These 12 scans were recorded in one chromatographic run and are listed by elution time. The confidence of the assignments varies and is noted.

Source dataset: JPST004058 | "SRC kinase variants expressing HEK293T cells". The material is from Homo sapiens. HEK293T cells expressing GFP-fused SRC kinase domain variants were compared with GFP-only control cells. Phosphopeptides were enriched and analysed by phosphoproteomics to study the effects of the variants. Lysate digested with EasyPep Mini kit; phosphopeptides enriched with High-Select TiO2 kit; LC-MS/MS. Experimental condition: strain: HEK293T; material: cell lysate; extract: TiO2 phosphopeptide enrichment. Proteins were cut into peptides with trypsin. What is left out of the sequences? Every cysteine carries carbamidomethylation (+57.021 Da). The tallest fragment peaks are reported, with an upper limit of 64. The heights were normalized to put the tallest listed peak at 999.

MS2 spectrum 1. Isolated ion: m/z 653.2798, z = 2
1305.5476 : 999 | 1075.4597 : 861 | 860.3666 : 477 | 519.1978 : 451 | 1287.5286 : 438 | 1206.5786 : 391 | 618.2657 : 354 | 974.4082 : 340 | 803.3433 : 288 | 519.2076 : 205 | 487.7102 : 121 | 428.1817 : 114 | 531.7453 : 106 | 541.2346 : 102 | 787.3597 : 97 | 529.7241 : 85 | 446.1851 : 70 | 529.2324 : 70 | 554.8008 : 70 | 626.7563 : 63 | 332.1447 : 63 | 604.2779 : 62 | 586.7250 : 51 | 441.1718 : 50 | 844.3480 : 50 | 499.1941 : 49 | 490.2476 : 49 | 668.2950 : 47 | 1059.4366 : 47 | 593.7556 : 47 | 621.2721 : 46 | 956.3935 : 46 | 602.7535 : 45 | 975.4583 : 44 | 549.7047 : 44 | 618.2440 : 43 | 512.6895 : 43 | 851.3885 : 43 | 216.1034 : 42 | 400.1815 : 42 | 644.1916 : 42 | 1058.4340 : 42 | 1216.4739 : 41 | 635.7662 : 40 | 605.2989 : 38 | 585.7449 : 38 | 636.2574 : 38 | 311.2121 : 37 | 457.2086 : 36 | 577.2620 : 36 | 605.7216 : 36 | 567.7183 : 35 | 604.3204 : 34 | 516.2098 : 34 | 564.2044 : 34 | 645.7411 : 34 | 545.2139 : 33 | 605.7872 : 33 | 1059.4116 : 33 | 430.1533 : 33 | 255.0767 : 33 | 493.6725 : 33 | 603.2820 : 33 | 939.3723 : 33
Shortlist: {"TETNGGQVTY(+79.97)R": "99%"}
PTMs: phosphorylation on Y10
Matched intensity: 61%
Observed mass: 1304.545 Da
Fragment ions: 332.1447 is b3 | 428.1817 is b4-H2O | 446.1851 is b4 | 487.7102 is y8 2+ | 519.1978 is y3 | 529.2324 is y9-H2O 2+ | 529.7241 is y9-NH3 2+ | 593.7556 is y10-H2O 2+ | 602.7535 is y10 2+ | 618.2657 is y4 | 787.3597 is b8 | 803.3433 is y6 | 860.3666 is y7 | 956.3935 is y8-H2O | 974.4082 is y8 | 1058.4340 is y9-NH3 | 1059.4366 is y9-NH3 M+1 | 1075.4597 is y9 | 1305.5476 is precursor

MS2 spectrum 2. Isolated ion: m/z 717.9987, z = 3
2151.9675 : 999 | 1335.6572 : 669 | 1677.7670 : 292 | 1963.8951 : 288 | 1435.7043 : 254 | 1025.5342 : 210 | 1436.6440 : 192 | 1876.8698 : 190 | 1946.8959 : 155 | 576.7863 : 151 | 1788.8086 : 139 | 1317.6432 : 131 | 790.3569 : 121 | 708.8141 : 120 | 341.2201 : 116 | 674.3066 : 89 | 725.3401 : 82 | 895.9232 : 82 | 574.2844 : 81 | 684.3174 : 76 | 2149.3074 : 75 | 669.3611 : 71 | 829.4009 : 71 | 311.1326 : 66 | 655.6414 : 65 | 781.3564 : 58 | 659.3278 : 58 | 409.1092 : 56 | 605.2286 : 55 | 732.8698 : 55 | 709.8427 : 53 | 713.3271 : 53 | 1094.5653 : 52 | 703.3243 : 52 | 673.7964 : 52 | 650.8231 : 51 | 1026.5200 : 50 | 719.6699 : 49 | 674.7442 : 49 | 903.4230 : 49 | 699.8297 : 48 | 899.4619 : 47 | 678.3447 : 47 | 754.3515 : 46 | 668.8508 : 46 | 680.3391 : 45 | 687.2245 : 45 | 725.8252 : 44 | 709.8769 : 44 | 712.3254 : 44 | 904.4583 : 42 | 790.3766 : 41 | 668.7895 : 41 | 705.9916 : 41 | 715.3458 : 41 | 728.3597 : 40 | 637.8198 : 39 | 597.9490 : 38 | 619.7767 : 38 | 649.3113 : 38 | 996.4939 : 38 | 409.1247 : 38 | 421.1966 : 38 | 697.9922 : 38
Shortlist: {"TSSAQVEGGVHSLHSY(+79.97)EKR": "75%", "TSSAQVEGGVHSLHS(+79.97)YEKR": "10%", "anything else": "15%"}
Observed mass: 2150.974 Da
Fragment ions under the best match: 574.2844 is b6 | 684.3174 is y18 3+ | 703.3243 is b7 | 712.3254 is precursor-NH3 3+ | 725.3401 is y12 2+ | 781.3564 is y13-NH3 2+ | 903.4230 is y15 2+ | 1677.7670 is y14 | 1788.8086 is y15-NH3 | 1876.8698 is y16 | 1946.8959 is y17-NH3 | 1963.8951 is y17 | 2151.9675 is precursor

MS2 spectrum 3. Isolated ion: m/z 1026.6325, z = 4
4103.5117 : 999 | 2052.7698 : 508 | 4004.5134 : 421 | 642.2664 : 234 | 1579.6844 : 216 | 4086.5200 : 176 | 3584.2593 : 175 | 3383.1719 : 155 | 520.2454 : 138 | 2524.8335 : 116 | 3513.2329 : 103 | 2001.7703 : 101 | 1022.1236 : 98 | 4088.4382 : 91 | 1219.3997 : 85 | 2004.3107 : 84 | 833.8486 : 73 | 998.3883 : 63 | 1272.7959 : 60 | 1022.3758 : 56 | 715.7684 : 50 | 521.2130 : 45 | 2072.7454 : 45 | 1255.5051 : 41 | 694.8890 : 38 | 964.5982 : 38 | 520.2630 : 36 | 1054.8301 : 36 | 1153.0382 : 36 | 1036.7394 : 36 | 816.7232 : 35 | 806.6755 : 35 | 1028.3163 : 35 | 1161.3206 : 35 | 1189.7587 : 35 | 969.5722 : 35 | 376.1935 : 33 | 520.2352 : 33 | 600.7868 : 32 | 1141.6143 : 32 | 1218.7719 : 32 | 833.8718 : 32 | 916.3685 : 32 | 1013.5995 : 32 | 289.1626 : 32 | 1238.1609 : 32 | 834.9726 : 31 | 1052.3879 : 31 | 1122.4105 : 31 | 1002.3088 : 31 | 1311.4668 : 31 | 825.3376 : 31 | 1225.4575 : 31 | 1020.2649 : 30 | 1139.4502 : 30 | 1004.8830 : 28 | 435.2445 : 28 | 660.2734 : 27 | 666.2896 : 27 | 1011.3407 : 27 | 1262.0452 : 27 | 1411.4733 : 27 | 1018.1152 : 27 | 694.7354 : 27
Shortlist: {"HNSDAHSTTSSASPAQSPCY(+79.97)SNQSDDGSDT(+79.97)EMASGSNR": "10%", "HNSDAHSTTSSASPAQSPCYSNQSDDGS(+79.97)DT(+79.97)EMASGSNR": "10%", "HNSDAHSTTSSASPAQSPCY(+79.97)SNQSDDGS(+79.97)DTEMASGSNR": "5%", "HNSDAHSTTSSASPAQSPCYS(+79.97)NQSDDGSDT(+79.97)EMASGSNR": "5%", "anything else": "70%"}
Observed mass: 4102.501 Da
Fragment ions under the best match: 289.1626 is y2 | 376.1935 is y3 | 520.2454 is y5 | 642.2664 is b13 2+ | 694.7354 is y13-H2O 2+ | 825.3376 is b17-NH3 2+ | 833.8486 is b17 2+ | 1022.1236 is precursor-H2O 4+ | 1022.3758 is precursor-NH3 4+ | 1219.3997 is y21 2+ | 1579.6844 is b16 | 2524.8335 is y22 | 3513.2329 is b32 | 3584.2593 is b33 | 4103.5117 is precursor

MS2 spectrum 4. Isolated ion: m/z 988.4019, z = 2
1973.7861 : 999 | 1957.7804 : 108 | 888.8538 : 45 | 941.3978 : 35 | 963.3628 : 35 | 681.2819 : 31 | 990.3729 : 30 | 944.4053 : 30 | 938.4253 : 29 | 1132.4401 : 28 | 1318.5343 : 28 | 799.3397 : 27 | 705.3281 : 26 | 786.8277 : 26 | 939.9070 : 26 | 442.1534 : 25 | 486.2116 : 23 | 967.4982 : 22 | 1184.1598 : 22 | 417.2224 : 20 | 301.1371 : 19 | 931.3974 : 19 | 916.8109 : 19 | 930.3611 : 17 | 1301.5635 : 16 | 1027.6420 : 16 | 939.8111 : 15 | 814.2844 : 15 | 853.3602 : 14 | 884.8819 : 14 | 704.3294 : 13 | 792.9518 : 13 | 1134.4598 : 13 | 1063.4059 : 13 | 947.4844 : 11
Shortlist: {"QASEQNWANY(+79.97)SAEQNR": "85%", "QASEQNWANYS(+79.97)AEQNR": "5%"}
PTMs: phosphorylation on Y10
Matched intensity: 7%
Observed mass: 1974.789 Da
Fragment ions under the best match: 417.2224 is y3 | 704.3294 is y6 | 888.8538 is y14 2+ | 1132.4401 is y9 | 1318.5343 is y10

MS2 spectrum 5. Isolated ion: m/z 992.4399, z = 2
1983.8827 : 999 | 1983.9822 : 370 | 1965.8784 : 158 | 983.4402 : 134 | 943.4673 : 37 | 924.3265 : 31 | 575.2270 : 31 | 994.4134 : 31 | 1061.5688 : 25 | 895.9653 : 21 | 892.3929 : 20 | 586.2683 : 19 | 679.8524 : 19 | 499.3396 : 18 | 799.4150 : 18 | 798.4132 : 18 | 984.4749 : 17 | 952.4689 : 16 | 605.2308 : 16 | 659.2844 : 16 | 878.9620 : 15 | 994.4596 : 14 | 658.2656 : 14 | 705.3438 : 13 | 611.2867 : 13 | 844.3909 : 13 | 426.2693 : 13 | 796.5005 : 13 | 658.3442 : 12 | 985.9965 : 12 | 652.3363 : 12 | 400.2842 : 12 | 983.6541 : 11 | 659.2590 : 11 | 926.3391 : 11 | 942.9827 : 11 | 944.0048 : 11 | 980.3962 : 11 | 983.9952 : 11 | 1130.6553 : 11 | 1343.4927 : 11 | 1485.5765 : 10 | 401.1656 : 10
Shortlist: {"ETNTET(+79.97)PAPS(+79.97)PTVVRPK": "85%", "anything else": "15%"}
PTMs: phosphorylation on T6 and phosphorylation on S10
Matched intensity: 57%
Observed mass: 1982.865 Da
Fragment ions: 499.3396 is y4 | 575.2270 is b5 | 658.2656 is b6-H3PO4 | 705.3438 is y12 2+ | 796.5005 is y7 | 924.3265 is b8 | 943.4673 is precursor-H3PO4 2+ | 983.4402 is precursor-H2O 2+ | 1130.6553 is y11-H3PO4 | 1485.5765 is b13 | 1983.8827 is precursor

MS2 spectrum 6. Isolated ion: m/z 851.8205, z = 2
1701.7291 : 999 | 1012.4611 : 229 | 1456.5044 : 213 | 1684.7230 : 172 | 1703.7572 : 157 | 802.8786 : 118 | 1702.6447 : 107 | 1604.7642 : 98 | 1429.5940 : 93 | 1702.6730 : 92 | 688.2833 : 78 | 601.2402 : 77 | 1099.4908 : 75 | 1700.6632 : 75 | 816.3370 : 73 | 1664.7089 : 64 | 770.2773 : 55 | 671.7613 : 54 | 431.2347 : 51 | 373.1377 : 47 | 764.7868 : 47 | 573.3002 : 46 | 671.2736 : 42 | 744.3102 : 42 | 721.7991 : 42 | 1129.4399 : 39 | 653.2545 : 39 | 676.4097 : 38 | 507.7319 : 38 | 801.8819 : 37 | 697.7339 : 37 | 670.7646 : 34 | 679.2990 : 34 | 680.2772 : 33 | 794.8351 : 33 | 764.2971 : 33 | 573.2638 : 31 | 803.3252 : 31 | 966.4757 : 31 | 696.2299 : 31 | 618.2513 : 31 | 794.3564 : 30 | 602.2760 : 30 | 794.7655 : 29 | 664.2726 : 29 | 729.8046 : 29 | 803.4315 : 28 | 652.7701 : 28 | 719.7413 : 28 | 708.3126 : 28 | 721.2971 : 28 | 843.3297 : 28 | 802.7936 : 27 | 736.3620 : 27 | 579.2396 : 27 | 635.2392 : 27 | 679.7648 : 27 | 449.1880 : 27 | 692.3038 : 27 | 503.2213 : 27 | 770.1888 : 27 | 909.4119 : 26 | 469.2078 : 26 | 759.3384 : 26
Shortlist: {"GSNYHLS(+79.97)DNDASDVE": "35%", "GSNYHLSDNDAS(+79.97)DVE": "20%", "anything else": "45%"}
Observed mass: 1701.626 Da
Fragment ions under the best match: 449.1880 is y4 | 635.2392 is y6 | 679.7648 is b13-H3PO4 2+ | 719.7413 is b13-H2O 2+ | 1456.5044 is b13

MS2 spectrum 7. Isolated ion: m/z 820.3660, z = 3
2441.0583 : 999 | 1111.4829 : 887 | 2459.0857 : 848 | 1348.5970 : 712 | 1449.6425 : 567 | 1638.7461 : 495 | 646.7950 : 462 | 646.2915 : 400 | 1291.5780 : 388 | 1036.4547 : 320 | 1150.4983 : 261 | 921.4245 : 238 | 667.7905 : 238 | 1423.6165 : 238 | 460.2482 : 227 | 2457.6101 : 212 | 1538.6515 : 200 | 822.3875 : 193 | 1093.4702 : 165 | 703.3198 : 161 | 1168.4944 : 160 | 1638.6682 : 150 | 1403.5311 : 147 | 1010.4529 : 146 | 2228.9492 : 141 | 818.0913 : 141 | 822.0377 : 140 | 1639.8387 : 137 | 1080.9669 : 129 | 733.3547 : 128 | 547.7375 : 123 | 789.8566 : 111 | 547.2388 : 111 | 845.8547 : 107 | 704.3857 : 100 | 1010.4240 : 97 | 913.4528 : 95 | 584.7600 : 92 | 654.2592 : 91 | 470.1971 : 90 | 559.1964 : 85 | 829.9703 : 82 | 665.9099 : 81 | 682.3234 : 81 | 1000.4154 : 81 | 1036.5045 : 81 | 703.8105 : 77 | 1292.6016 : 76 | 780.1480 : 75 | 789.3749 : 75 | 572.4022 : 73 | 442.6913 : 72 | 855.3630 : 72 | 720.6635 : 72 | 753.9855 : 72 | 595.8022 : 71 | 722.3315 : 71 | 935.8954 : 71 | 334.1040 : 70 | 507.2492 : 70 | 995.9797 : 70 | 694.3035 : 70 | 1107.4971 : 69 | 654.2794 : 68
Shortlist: {"RAS(+79.97)GLSTEGATGPSADTSGSELDGR": "45%", "RASGLS(+79.97)TEGATGPSADTSGSELDGR": "30%", "RASGLST(+79.97)EGATGPSADTSGSELDGR": "10%"}
Observed mass: 2458.076 Da
Fragment ions under the best match: 460.2482 is y4 | 470.1971 is b9 2+ | 507.2492 is b11-H3PO4 2+ | 547.2388 is b5-H2O | 547.7375 is b11-NH3 2+ | 584.7600 is b12 2+ | 646.2915 is y13 2+ | 646.7950 is y13 2+ M+1 | 667.7905 is b14-H2O 2+ | 703.3198 is b15-H2O 2+ | 703.8105 is b15-NH3 2+ | 733.3547 is y7 | 855.3630 is b18-NH3 2+ | 921.4245 is y9 | 935.8954 is b20 2+ | 1000.4154 is b21 2+ | 1010.4240 is b10 | 1036.4547 is y10 | 1093.4702 is b11-H2O | 1107.4971 is y11 | 1111.4829 is b11 | 1150.4983 is b12-H2O | 1168.4944 is b12 | 1291.5780 is y13 | 1348.5970 is y14 | 1423.6165 is b15 | 1449.6425 is y15 | 1538.6515 is b16

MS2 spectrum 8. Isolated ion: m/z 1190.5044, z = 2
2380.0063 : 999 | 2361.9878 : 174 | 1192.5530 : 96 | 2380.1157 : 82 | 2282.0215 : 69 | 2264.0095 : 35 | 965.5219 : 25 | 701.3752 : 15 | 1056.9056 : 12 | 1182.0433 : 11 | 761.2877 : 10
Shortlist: {"EHY(+79.97)PVSSPSSPS(+79.97)PPAQPGGVSR": "10%", "EHYPVSS(+79.97)PSSPS(+79.97)PPAQPGGVSR": "10%", "EHYPVSSPSS(+79.97)PS(+79.97)PPAQPGGVSR": "5%", "EHY(+79.97)PVSSPSS(+79.97)PSPPAQPGGVSR": "5%", "anything else": "70%"}
Observed mass: 2378.994 Da
Fragment ions under the best match: 965.5219 is y10 | 2380.0063 is precursor

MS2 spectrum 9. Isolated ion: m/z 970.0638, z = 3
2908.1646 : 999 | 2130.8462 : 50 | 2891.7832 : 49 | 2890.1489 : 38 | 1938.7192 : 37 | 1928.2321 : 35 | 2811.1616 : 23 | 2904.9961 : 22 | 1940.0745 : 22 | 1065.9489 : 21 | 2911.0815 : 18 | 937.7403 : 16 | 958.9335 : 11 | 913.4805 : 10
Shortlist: unassigned
Observed mass: 2907.170 Da

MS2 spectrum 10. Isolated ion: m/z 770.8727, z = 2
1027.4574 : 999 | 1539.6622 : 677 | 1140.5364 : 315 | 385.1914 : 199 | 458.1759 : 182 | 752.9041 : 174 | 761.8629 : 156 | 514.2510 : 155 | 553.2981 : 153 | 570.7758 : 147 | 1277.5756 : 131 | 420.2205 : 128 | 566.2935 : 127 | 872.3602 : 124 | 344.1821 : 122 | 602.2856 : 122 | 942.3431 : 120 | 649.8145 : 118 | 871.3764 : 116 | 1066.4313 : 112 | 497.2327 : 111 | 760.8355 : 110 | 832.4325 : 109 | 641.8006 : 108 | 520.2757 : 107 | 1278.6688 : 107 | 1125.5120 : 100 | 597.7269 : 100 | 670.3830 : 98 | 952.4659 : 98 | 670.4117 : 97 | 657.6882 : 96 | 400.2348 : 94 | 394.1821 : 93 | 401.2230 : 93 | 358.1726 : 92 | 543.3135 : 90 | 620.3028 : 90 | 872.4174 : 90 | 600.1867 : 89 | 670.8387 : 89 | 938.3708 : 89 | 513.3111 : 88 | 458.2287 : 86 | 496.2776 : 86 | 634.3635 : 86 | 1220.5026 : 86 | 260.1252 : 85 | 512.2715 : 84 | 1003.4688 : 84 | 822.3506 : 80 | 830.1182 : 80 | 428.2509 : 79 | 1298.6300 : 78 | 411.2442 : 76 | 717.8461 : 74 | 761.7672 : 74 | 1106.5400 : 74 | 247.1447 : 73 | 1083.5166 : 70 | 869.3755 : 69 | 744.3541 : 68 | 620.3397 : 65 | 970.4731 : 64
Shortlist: {"IEGTLGVLY(+79.97)DQPR": "90%"}
PTMs: phosphorylation on Y9
Matched intensity: 29%
Observed mass: 1539.731 Da
Fragment ions: 400.2348 is y3 | 496.2776 is b5-H2O | 553.2981 is b6-H2O | 570.7758 is y9 2+ | 649.8145 is y11 2+ | 670.3830 is b7 | 761.8629 is precursor-H2O 2+ | 871.3764 is y6 | 1027.4574 is y8 | 1140.5364 is y9 | 1298.6300 is y11

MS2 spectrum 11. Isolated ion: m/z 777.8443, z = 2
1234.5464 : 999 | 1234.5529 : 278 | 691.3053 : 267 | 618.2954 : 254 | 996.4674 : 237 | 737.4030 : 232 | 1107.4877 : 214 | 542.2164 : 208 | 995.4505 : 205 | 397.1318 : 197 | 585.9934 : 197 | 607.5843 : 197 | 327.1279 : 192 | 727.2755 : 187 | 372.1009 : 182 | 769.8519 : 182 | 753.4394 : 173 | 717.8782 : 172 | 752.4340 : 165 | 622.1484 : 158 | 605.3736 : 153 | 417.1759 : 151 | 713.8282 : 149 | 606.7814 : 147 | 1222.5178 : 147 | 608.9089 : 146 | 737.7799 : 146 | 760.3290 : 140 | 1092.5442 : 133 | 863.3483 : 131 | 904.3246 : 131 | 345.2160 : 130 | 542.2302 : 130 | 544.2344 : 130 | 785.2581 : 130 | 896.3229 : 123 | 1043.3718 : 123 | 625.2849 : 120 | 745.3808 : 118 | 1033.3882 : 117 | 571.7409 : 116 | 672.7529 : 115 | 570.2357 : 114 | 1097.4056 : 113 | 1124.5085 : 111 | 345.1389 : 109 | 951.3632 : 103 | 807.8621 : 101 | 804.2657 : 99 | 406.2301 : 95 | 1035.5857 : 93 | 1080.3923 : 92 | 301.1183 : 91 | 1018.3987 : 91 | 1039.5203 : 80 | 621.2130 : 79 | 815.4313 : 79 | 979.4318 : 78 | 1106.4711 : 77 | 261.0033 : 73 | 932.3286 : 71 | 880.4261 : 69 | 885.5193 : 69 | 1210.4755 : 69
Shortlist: {"ENTSQY(+79.97)FFITPK": "98%"}
PTMs: phosphorylation on Y6
Matched intensity: 17%
Observed mass: 1553.674 Da
Fragment ions: 327.1279 is b3-H2O | 345.1389 is b3 | 345.2160 is y3 | 542.2164 is b5-H2O | 605.3736 is y5 | 752.4340 is y6 | 785.2581 is b6-H2O | 932.3286 is b7-H2O | 995.4505 is y7 | 1080.3923 is b8-NH3 | 1097.4056 is b8 | 1210.4755 is b9

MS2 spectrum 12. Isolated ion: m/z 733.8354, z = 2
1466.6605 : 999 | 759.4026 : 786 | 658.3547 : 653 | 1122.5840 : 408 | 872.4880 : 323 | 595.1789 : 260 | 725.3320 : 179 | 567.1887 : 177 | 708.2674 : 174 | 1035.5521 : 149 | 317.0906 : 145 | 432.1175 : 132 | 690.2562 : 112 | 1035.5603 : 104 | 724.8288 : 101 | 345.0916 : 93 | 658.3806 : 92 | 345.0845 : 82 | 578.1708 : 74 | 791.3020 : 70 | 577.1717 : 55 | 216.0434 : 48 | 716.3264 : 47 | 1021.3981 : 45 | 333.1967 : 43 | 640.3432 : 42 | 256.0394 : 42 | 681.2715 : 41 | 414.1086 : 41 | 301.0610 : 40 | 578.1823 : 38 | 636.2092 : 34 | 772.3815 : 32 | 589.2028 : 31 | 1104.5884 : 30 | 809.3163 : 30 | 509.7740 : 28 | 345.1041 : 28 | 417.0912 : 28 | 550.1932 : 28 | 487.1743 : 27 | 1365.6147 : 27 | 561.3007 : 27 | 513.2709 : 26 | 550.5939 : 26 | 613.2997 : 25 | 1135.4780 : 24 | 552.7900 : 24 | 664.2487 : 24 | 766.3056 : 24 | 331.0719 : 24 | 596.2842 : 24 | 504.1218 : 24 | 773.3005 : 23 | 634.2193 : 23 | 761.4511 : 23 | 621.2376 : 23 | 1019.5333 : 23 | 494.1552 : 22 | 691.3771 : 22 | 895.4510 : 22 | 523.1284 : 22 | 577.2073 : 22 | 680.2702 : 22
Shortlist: {"TY(+79.97)SYLTPDLWK": "99%"}
PTMs: phosphorylation on Y2
Matched intensity: 81%
Observed mass: 1465.656 Da
Fragment ions: 216.0434 is immonium Y(ph) | 317.0906 is a2 | 331.0719 is internal-Y(+79.97)S | 333.1967 is y2 | 345.0845 is b2 | 414.1086 is b3-H2O | 432.1175 is b3 | 509.7740 is y8-NH3 2+ | 552.7900 is y9-H2O 2+ | 561.3007 is y4 | 567.1887 is a4 | 577.1717 is b4-H2O | 595.1789 is b4 | 640.3432 is y5-H2O | 658.3547 is y5 | 680.2702 is a5 | 690.2562 is b5-H2O | 708.2674 is b5 | 724.8288 is precursor-H2O 2+ | 725.3320 is precursor-NH3 2+ | 759.4026 is y6 | 791.3020 is b6-H2O | 809.3163 is b6 | 872.4880 is y7 | 1021.3981 is b8 | 1035.5521 is y8 | 1104.5884 is y9-H2O | 1122.5840 is y9 | 1365.6147 is y10 | 1466.6605 is precursor